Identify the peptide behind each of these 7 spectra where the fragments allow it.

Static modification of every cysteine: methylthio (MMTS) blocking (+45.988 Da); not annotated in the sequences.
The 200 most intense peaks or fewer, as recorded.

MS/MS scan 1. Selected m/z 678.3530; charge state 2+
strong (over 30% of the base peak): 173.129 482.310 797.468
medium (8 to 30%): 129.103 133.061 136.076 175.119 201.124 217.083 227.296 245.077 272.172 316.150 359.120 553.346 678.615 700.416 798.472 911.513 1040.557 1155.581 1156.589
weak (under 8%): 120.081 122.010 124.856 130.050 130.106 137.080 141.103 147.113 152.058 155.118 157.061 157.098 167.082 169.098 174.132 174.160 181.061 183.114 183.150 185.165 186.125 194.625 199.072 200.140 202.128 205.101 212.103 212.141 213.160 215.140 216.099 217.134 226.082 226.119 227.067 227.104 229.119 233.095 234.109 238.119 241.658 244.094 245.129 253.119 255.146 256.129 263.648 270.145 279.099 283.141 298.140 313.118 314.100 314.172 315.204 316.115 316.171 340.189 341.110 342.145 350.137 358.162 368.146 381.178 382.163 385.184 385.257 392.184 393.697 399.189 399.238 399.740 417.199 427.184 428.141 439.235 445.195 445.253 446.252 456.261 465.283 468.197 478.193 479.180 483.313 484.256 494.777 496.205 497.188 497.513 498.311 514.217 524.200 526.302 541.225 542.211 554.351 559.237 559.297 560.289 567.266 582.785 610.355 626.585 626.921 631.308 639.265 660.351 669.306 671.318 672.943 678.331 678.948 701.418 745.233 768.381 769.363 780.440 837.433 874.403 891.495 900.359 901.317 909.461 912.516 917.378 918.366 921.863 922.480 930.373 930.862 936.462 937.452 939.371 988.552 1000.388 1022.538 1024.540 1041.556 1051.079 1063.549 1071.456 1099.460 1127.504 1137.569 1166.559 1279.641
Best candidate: SLDENPFAPIPR
Match probability: 99%
Could also be: none
Formula: C61H94N16O19 | Precursor error: +2.5 ppm | Backbone bonds with an ion: 10 of 11 | Observed mass: 1354.691 Da
Fragment matches: 120.081 [Imm-F] | 141.103 [internal AP-CO] | 169.098 [internal AP] | 173.129 [a2] | 174.132 [a2 isotope] | 175.119 [y1] | 183.114 [b2-H2O] | 201.124 [b2] | 202.128 [b2 isotope] | 212.103 [internal NP] | 216.099 [internal EN-CO] | 217.083 [internal DE-CO] | 217.134 [internal PF-CO] | 226.082 [internal EN-H2O] | 227.067 [internal DE-H2O] | 229.119 [internal LD] | 244.094 [internal EN] | 245.077 [internal DE] | 245.129 [internal PF] | 255.146 [y2-NH3] | 272.172 [y2] | 298.140 [b3-H2O] | 316.150 [b3] | 341.110 [internal DEN-H2O] | 358.162 [internal LDE] | 359.120 [internal DEN] | 385.257 [y3] | 399.238 [y7 2+] | 399.740 [y7 2+ isotope] | 417.199 [a4] | 427.184 [b4-H2O] | 445.195 [b4] | 456.261 [y8 2+] | 465.283 [y4-NH3] | 482.310 [y4] | 483.313 [y4 isotope] | 526.302 [internal PFAPI] | 541.225 [b5-H2O] | 542.211 [b5-NH3] | 553.346 [y5] | 554.351 [y5 isotope] | 559.237 [b5] | 639.265 [b6-NH3] | 700.416 [y6] | 701.418 [y6 isotope] | 780.440 [y7-NH3] | 797.468 [y7] | 798.472 [y7 isotope] | 874.403 [b8] | 911.513 [y8] | 912.516 [y8 isotope] | 1022.538 [y9-H2O] | 1040.557 [y9] | 1041.556 [y9 isotope] | 1137.569 [y10-H2O] | 1155.581 [y10] | 1156.589 [y10 isotope]

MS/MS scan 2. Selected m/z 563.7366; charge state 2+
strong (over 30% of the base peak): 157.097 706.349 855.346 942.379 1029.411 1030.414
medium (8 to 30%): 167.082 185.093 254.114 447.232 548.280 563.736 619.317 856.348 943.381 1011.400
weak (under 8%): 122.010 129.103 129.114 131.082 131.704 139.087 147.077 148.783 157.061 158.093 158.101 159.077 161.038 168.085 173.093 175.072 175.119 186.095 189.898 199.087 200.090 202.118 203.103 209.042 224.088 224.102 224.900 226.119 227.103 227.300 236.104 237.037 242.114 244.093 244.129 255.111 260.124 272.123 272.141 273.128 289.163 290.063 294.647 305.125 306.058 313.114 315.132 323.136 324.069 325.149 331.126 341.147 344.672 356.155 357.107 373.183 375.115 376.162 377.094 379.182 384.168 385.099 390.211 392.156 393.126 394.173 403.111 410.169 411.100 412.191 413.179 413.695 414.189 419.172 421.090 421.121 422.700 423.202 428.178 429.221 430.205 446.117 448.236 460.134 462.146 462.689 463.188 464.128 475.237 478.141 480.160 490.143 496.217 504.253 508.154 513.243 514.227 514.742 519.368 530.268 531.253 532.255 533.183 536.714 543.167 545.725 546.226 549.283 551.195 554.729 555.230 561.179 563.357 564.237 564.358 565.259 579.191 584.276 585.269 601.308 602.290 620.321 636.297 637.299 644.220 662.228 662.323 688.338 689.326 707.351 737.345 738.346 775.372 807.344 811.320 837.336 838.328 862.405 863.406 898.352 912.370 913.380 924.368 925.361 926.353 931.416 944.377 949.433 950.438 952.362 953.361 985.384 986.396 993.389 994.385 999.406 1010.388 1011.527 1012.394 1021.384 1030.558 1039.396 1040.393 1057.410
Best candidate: PSSCSATGTNR
Match probability: 99%
Could also be: none
Formula: C41H71N15O18S2 | Precursor error: +3.9 ppm | Backbone bonds with an ion: 10 of 10 | Observed mass: 1125.459 Da
Fragment matches: 129.114 [Imm-R] | 131.082 [internal SA-CO] | 147.077 [internal SS-CO] | 157.061 [internal SS-H2O] | 157.097 [a2] | 158.093 [y1-NH3] | 158.101 [a2 isotope] | 159.077 [internal SA] | 167.082 [b2-H2O] | 168.085 [b2-H2O isotope] | 173.093 [internal AT] | 175.072 [internal SS] | 175.119 [y1] | 185.093 [b2] | 186.095 [b2 isotope] | 209.042 [internal SC-CO] | 237.037 [internal SC] | 242.114 [internal SAT-H2O] | 244.129 [a3] | 254.114 [b3-H2O] | 260.124 [internal SAT] | 272.123 [b3] | 273.128 [b3 isotope] | 289.163 [y2] | 306.058 [internal SSC-H2O] | 324.069 [internal SSC] | 344.672 [y7-H2O 2+] | 373.183 [y3-NH3] | 390.211 [y3] | 393.126 [a4] | 403.111 [b4-H2O] | 411.100 [internal SSCS] | 419.172 [y8-H2O 2+] | 421.121 [b4] | 428.178 [y8 2+] | 429.221 [y4-H2O] | 430.205 [y4-NH3] | 447.232 [y4] | 448.236 [y4 isotope] | 462.689 [y9-H2O 2+] | 463.188 [y9-H2O 2+ isotope] | 480.160 [a5] | 490.143 [b5-H2O] | 508.154 [b5] | 530.268 [y5-H2O] | 531.253 [y5-NH3] | 532.255 [y5-NH3 isotope] | 548.280 [y5] | 549.283 [y5 isotope] | 551.195 [a6] | 554.729 [p-H2O 2+] | 555.230 [p-H2O 2+ isotope] | 561.179 [b6-H2O] | 563.736 [p 2+] | 564.237 [p 2+ isotope] | 579.191 [b6] | 601.308 [y6-H2O] | 602.290 [y6-NH3] | 619.317 [y6] | 620.321 [y6 isotope] | 662.228 [b7-H2O] | 688.338 [y7-H2O] | 689.326 [y7-NH3] | 706.349 [y7] | 707.351 [y7 isotope] | 837.336 [y8-H2O] | 838.328 [y8-NH3] | 855.346 [y8] | 856.348 [y8 isotope] | 924.368 [y9-H2O] | 942.379 [y9] | 943.381 [y9 isotope] | 944.377 [y9 2nd isotope] | 1011.400 [y10-H2O] | 1029.411 [y10] | 1030.414 [y10 isotope]

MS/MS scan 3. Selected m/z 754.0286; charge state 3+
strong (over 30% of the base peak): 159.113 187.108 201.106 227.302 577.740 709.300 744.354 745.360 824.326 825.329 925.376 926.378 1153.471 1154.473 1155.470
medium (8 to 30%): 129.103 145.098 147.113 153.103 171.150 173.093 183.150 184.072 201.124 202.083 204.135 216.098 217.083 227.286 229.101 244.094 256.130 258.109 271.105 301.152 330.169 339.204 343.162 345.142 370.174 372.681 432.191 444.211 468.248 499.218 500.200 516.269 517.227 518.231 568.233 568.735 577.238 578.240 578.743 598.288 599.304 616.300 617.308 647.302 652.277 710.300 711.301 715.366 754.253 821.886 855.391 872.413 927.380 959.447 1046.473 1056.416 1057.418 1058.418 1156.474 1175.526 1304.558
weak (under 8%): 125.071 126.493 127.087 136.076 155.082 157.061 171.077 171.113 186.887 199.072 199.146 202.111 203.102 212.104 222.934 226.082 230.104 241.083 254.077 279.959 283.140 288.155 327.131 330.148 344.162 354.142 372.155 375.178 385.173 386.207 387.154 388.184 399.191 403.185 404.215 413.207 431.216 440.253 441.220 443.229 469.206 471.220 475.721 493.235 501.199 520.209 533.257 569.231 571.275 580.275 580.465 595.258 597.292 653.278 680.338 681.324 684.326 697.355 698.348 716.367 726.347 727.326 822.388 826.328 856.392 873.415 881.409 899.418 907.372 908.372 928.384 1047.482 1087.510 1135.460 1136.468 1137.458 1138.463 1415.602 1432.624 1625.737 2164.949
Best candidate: SVTDLTPLQEESSQPNEQEK isolated at M+1
Match probability: 99%
Could also be: none
Formula: C93H151N25O40 | Backbone bonds with an ion: 16 of 19 | Observed mass: 2259.064 Da (M+1 peak)
Fragment matches: 129.103 [y1-H2O] | 147.113 [y1] | 159.113 [a2] | 187.108 [b2] | 288.155 [b3] | 330.169 [internal TDL] | 339.204 [internal PLQ] | 354.142 [internal NEQ-H2O] | 372.155 [internal NEQ] | 372.681 [y6 2+] | 385.173 [b4-H2O] | 386.207 [y3-H2O] | 387.154 [internal QEE] | 403.185 [b4] | 404.215 [y3] | 431.216 [internal TDLT] | 440.253 [internal TPLQ] | 468.248 [internal PLQE] | 469.206 [internal QPNE] | 471.220 [y8-H2O 2+] | 501.199 [internal NEQE] | 516.269 [b5] | 533.257 [y4] | 597.292 [internal PLQEE] | 599.304 [b6-H2O] | 647.302 [y5] | 684.326 [internal PLQEES] | 726.347 [y6-H2O] | 727.326 [y6-NH3] | 744.354 [y6] | 745.360 [y6 isotope] | 821.886 [y14 2+] | 822.388 [y14 2+ isotope] | 855.391 [y7-NH3] | 856.392 [y7-NH3 isotope] | 872.413 [y7] | 873.415 [y7 isotope] | 959.447 [y8] | 1046.473 [y9] | 1047.482 [y9 isotope] | 1175.526 [y10] | 1304.558 [y11] | 1415.602 [y12-NH3] | 1432.624 [y12] | 1625.737 [y14-NH3]

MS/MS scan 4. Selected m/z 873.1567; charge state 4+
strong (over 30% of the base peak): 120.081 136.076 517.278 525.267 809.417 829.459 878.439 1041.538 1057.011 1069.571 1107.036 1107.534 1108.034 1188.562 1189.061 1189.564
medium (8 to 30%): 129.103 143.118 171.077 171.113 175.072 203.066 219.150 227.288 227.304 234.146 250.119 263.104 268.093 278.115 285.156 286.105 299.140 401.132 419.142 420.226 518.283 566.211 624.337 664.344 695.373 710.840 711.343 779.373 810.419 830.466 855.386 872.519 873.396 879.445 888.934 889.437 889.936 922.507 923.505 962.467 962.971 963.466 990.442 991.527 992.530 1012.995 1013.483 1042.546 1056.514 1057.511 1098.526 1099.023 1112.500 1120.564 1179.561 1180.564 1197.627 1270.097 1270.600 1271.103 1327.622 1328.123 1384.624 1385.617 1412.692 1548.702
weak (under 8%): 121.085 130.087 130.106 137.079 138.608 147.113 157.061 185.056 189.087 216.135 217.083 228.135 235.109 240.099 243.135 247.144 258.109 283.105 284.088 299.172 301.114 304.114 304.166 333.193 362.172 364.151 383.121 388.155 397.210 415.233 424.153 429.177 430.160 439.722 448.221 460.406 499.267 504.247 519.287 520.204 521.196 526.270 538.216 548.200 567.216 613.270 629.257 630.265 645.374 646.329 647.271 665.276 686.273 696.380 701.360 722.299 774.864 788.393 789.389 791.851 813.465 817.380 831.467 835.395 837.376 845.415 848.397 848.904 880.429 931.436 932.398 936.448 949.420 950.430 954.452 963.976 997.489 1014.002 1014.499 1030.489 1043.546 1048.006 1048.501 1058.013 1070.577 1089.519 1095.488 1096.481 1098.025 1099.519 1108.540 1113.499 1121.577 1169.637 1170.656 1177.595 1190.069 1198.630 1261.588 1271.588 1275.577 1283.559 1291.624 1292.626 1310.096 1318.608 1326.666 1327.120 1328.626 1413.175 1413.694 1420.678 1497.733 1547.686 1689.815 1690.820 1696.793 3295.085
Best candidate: DSTDFVGLNYYTSTFSNYNEKPDPSKPSWK isolated at M+2
Match probability: 99%
Could also be: none
Formula: C158H223N37O53 | Backbone bonds with an ion: 24 of 29 | Observed mass: 3488.598 Da (M+2 peak)
Fragment matches: 120.081 [Imm-F] | 121.085 [Imm-F isotope] | 129.103 [y1-H2O] | 130.087 [y1-NH3] | 136.076 [Imm-Y] | 137.079 [Imm-Y isotope] | 143.118 [internal GL-CO] | 147.113 [y1] | 171.077 [internal ST-H2O] | 171.113 [internal GL] | 175.072 [a2] | 185.056 [b2-H2O] | 189.087 [internal ST] | 203.066 [b2] | 216.135 [internal SK] | 217.083 [internal TD] | 219.150 [internal FV-CO] | 228.135 [internal LN] | 235.109 [internal FS] | 247.144 [internal FV] | 250.119 [internal NY-CO] | 263.104 [internal DF] | 278.115 [internal NY] | 285.156 [internal GLN] | 286.105 [b3-H2O] | 304.114 [b3] | 304.166 [internal FVG] | 333.193 [y2] | 362.172 [internal DFV] | 364.151 [internal TDF] | 401.132 [b4-H2O] | 415.233 [y7 2+] | 419.142 [b4] | 420.226 [y3] | 448.221 [internal GLNY] | 499.267 [y4-H2O] | 517.278 [y4] | 518.283 [y4 isotope] | 519.287 [y4 2nd isotope] | 525.267 [internal PDPSK] | 526.270 [internal PDPSK isotope] | 538.216 [a5] | 548.200 [b5-H2O] | 566.211 [b5] | 567.216 [b5 isotope] | 645.374 [y5] | 647.271 [b6-H2O] | 665.276 [b6] | 722.299 [b7] | 788.393 [y13 2+] | 817.380 [b8-H2O] | 829.459 [y7] | 830.466 [y7 isotope] | 831.467 [y7 2nd isotope] | 835.395 [b8] | 845.415 [y14 2+] | 880.429 [y15-NH3 2+] | 888.934 [y15 2+] | 889.437 [y15 2+ isotope] | 889.936 [y15 2+ 2nd isotope] | 932.398 [b9-NH3] | 949.420 [b9] | 950.430 [b9 isotope] | 962.467 [y16 2+] | 962.971 [y16 2+ isotope] | 963.466 [y16 2+ 2nd isotope] | 963.976 [y16 2+ 3rd isotope] | 1012.995 [y17 2+] | 1041.538 [y9] | 1042.546 [y9 isotope] | 1043.546 [y9 2nd isotope] | 1056.514 [y18 2+] | 1057.011 [y18 2+ isotope] | 1057.511 [y18 2+ 2nd isotope] | 1058.013 [y18 2+ 3rd isotope] | 1098.025 [y19-H2O 2+] | 1098.526 [y19-NH3 2+] | 1099.023 [y19-NH3 2+ isotope] | 1099.519 [y19-NH3 2+ 2nd isotope] | 1107.036 [y19 2+] | 1107.534 [y19 2+ isotope] | 1108.034 [y19 2+ 2nd isotope] | 1108.540 [y19 2+ 3rd isotope] | 1112.500 [b10] | 1113.499 [b10 isotope] | 1169.637 [y10] | 1179.561 [y20-H2O 2+] | 1188.562 [y20 2+] | 1189.061 [y20 2+ isotope] | 1189.564 [y20 2+ 2nd isotope] | 1190.069 [y20 2+ 3rd isotope] | 1261.588 [y21-NH3 2+] | 1270.097 [y21 2+] | 1270.600 [y21 2+ isotope] | 1271.103 [y21 2+ 2nd isotope] | 1318.608 [y22-NH3 2+] | 1327.120 [y22 2+] | 1327.622 [y22 2+ isotope] | 1328.123 [y22 2+ 2nd isotope] | 1328.626 [y22 2+ 3rd isotope] | 1689.815 [y14] | 1690.820 [y14 isotope]

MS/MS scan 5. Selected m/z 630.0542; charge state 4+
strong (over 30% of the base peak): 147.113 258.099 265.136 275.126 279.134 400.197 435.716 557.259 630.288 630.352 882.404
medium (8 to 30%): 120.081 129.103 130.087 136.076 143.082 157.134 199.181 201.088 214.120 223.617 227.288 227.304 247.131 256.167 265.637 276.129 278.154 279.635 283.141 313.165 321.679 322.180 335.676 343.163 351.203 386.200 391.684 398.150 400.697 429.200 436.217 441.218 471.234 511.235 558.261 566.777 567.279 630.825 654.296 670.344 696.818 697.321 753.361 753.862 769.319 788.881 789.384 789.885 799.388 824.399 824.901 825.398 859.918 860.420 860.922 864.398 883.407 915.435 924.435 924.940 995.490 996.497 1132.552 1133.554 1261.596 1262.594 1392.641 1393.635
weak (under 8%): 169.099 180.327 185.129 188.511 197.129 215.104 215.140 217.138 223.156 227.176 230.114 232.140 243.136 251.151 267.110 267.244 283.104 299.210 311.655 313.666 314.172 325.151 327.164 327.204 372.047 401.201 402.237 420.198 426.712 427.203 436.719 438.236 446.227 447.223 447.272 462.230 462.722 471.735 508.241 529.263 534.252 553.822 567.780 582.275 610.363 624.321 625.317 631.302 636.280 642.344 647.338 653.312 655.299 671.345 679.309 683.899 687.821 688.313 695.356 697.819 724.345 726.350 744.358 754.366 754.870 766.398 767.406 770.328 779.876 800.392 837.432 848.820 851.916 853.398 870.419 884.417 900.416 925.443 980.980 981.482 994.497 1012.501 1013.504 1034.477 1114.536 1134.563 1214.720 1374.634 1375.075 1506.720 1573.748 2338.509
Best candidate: none found
Observed mass: 2516.188 Da

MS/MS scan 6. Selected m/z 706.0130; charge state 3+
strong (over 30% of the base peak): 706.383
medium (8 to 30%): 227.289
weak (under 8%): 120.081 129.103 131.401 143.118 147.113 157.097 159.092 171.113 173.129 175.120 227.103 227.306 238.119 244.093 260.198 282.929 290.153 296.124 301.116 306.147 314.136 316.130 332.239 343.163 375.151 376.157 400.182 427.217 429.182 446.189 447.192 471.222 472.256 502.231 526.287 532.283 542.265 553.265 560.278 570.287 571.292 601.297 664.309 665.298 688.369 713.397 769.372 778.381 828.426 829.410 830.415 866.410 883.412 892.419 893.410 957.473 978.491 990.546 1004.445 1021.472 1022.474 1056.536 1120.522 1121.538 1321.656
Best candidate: VAVDGQPESIVQDIEN(+0.98)M(+15.99)VR
Match probability: 95%
Could also be: none
Formula: C88H146N24O34S | Precursor error: +0.8 ppm | Backbone bonds with an ion: 10 of 18 | Observed mass: 2115.017 Da
Fragment matches: 143.118 [a2] | 171.113 [b2] | 175.120 [y1] | 296.124 [internal PES-H2O] | 301.116 [internal DGQ] | 314.136 [internal PES] | 343.163 [internal VQD] | 400.182 [internal VDGQ] | 427.217 [internal PESI] | 472.256 [y4-CH4SO] | 502.231 [y8-H2O 2+] | 526.287 [internal PESIV] | 553.265 [b6-NH3] | 570.287 [b6] | 571.292 [b6 isotope] | 601.297 [y5-CH4SO] | 665.298 [y5] | 778.381 [y6] | 829.410 [y7-CH4SO] | 830.415 [y7-CH4SO isotope] | 866.410 [y15 2+] | 883.412 [b9] | 893.410 [y7] | 957.473 [y8-CH4SO] | 978.491 [b10-H2O] | 1004.445 [y8-NH3] | 1021.472 [y8] | 1022.474 [y8 isotope] | 1056.536 [y9-CH4SO] | 1120.522 [y9] | 1321.656 [b13-NH3]

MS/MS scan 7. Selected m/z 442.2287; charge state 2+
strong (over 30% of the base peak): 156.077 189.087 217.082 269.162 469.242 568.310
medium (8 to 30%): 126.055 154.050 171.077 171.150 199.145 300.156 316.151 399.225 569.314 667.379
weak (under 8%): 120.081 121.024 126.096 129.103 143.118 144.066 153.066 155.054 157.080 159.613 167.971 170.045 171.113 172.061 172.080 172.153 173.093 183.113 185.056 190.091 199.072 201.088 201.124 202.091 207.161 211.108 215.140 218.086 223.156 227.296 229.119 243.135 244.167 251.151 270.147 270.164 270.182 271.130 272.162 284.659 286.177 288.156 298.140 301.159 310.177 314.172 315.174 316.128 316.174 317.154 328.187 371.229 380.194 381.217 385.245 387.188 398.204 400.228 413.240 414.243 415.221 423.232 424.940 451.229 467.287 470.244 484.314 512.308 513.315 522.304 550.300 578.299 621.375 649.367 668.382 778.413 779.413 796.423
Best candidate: SEVVAEIH
Match probability: 99%
Could also be: none
Formula: C38H62N10O14 | Precursor error: -2.1 ppm | Backbone bonds with an ion: 7 of 7 | Observed mass: 882.443 Da
Fragment matches: 143.118 [internal VA-CO] | 156.077 [y1] | 157.080 [y1 isotope] | 171.113 [internal VA] | 171.150 [internal VV-CO] | 172.153 [internal VV-CO isotope] | 173.093 [internal AE-CO] | 189.087 [a2] | 190.091 [a2 isotope] | 199.072 [b2-H2O] | 199.145 [internal VV] | 201.088 [internal AE] | 201.124 [internal EV-CO] | 202.091 [internal AE isotope] | 211.108 [internal EV-H2O] | 215.140 [internal EI-CO] | 217.082 [b2] | 218.086 [b2 isotope] | 229.119 [internal EV] | 243.135 [internal EI] | 251.151 [y2-H2O] | 269.162 [y2] | 270.164 [y2 isotope] | 270.182 [internal VVA] | 284.659 [y5 2+] | 288.156 [a3] | 298.140 [b3-H2O] | 300.156 [internal VAE] | 301.159 [internal VAE isotope] | 310.177 [internal EVV-H2O] | 314.172 [internal AEI] | 315.174 [internal AEI isotope] | 316.151 [b3] | 317.154 [b3 isotope] | 328.187 [internal EVV] | 380.194 [y3-H2O] | 398.204 [y3] | 399.225 [internal EVVA] | 400.228 [internal EVVA isotope] | 413.240 [internal VAEI] | 414.243 [internal VAEI isotope] | 415.221 [b4] | 451.229 [y4-H2O] | 469.242 [y4] | 470.244 [y4 isotope] | 550.300 [y5-H2O] | 568.310 [y5] | 569.314 [y5 isotope] | 649.367 [y6-H2O] | 667.379 [y6] | 668.382 [y6 isotope] | 778.413 [y7-H2O] | 779.413 [y7-H2O isotope] | 796.423 [y7]

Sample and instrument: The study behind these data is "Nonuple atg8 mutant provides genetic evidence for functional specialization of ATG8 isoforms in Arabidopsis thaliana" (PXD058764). The origin of the sample is Arabidopsis thaliana. The study tests whether the nine ATG8 isoforms of Arabidopsis thaliana have specialised functions, using a nonuple atg8 mutant complemented with single isoforms. Proximity labelling proteomics (TurboID fused to ATG8A or ATG8H, with TurboID alone as control) in seedlings under nitrogen starvation or control medium identifies isoform-specific interactors. Seedlings in ½ MS or nitrogen-free ½ MS overnight, 50 µM biotin 1 h; streptavidin pull-down, on-bead trypsin digestion; nanoLC C18 120 min gradient, Orbitrap Exploris 480 DDA with FAIMS (CV −45/−60/−75 V). Recorded for this sample: strain: Col-0; material: seedlings, 7-day-old; extract: streptavidin pull-down of biotinylated proteins, on-bead trypsin digest. Protease used: trypsin. Data were collected with HCD fragmentation on Orbitrap Exploris 480.